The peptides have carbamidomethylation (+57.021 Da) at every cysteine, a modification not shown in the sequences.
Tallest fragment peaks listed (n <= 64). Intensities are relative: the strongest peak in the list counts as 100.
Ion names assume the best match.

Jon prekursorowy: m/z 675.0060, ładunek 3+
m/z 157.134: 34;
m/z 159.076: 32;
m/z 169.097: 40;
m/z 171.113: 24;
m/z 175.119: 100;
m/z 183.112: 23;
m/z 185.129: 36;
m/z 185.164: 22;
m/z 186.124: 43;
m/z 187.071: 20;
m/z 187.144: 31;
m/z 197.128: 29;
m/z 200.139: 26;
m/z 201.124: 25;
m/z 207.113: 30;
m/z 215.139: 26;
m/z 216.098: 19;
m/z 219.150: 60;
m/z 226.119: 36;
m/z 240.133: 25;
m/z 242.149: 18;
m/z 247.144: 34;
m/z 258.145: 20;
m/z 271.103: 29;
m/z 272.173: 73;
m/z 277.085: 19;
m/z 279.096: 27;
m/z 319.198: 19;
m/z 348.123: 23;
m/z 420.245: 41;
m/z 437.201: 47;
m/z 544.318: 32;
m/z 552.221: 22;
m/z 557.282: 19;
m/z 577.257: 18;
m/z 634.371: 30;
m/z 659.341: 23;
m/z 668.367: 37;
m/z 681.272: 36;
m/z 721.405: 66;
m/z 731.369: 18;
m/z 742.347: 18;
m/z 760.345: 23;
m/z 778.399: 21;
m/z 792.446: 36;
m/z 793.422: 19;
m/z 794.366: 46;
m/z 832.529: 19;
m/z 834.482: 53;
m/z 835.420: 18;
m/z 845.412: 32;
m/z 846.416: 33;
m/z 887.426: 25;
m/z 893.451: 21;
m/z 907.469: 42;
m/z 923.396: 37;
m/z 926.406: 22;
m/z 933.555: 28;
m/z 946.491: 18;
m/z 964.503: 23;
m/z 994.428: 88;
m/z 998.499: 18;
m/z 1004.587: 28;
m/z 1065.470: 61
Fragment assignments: 319.198 y3; 420.245 y4; 634.371 y6; 721.405 y7; 792.446 y8; 907.469 y9; 845.412 y16 2+; 247.144 b2; 219.150 a2
Proposed peptide: FVSQYGLSAYDASTITATK
Posterior probability: 90%
Could also be: none in contention
Mods: none
Monoisotopic mass: 2021.9946 Da
Precursor mass error: +0.8 ppm
From protein: Aspartyl/glutamyl-tRNA(Asn/Gln) amidotransferase subunit B (gatB, Q1LSE4)
Precursor neutral mass: 2021.996 Da

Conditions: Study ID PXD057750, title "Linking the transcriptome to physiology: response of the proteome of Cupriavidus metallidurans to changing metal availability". Sampled organism(s): Cupriavidus metallidurans CH34. Sample details: medium: Tris-buffered mineral salt medium with sodium gluconate. Digest: trypsin. Peptides were fragmented with HCD and the spectra were recorded on Orbitrap Exploris 480.